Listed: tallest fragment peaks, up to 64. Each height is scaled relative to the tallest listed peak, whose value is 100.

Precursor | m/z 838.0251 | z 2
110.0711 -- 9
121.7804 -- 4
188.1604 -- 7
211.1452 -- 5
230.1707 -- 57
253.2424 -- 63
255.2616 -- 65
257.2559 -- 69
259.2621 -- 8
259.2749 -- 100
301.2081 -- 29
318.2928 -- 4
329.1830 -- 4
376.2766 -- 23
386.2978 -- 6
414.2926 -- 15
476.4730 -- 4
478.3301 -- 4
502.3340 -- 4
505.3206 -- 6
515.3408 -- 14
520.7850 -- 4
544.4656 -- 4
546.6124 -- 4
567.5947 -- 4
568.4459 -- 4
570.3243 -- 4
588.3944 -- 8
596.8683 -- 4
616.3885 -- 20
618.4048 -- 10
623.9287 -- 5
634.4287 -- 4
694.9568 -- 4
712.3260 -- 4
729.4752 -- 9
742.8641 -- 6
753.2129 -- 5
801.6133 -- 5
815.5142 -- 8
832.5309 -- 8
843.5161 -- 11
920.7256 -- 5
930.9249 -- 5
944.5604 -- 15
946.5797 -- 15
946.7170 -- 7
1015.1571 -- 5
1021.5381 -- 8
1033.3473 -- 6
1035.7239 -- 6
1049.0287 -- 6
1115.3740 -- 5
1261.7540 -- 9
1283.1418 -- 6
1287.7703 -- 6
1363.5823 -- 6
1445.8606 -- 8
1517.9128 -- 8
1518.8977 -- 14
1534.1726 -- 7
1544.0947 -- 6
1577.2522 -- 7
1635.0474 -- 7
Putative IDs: {"[TMT6plex]-AITTINTLLEK[TMT6plex]": "99%"}
Modifications: a TMT 6/10/11-plex tag on the N-terminus and a TMT 6/10/11-plex tag on K11
Molecular formula: C70[13C]8H137N15[15N]2O22
Monoisotopic mass: 1674.0333 Da
Precursor error: +1.4 ppm
Share of listed intensity explained: 33%
Bonds covered: 10 of 10
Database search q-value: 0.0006
Source protein: E3 ubiquitin-protein ligase UBR4 (MGAL_10B022926, A0A8B6FN33)
Neutral mass: 1674.036 Da
Residues the ladder does not order: none
Ion assignments: 376.2766 is y1+, 505.3206 is y2+, 618.4048 is y3+, 832.5309 is y5+, 946.5797 is y6+, 1261.7540 is y9+, 301.2081 is b1+, 414.2926 is b2+, 515.3408 is b3+, 616.3885 is b4+, 729.4752 is b5+, 843.5161 is b6+, 944.5604 is b7+, 815.5142 is y5-NH3+, 386.2978 is a2+, 588.3944 is a4+, 329.1830 is internal TIN, 230.1707 is intact tag

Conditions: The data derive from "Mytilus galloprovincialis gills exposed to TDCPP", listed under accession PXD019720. The origin of the sample is Mytilus galloprovincialis. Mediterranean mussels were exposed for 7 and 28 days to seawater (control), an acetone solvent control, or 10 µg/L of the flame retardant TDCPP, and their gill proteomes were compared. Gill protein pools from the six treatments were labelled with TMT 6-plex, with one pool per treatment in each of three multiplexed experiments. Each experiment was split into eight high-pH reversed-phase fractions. The sample was digested using trypsin. Instrument for these spectra: LTQ Orbitrap Elite.